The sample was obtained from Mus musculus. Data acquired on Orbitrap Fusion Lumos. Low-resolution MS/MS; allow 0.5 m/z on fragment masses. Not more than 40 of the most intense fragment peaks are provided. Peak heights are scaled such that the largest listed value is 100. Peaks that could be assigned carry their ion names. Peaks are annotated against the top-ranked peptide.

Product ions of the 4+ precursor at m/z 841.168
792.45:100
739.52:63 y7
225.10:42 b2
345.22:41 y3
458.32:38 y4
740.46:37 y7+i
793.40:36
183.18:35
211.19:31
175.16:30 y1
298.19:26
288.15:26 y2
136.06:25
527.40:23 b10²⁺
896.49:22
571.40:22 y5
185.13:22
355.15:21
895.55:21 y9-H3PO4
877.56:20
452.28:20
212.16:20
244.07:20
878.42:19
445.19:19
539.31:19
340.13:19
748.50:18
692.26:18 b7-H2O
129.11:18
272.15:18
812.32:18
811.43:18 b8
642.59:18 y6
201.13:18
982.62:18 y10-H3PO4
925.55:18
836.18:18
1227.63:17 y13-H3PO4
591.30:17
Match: SHPSLSTTNQQMSPIIQSVGSTSSS[Phospho]PALLGIR
Match probability: 0.65
Other possibilities: SHPSLSTTNQQMSPIIQSVGSTSS[Phospho]SPALLGIR, 0.15
Positional isomers that this scan does not fully resolve.
From protein: Plakophilin-4 (Pkp4, Q68FH0); Observed mass: 3360.643 Da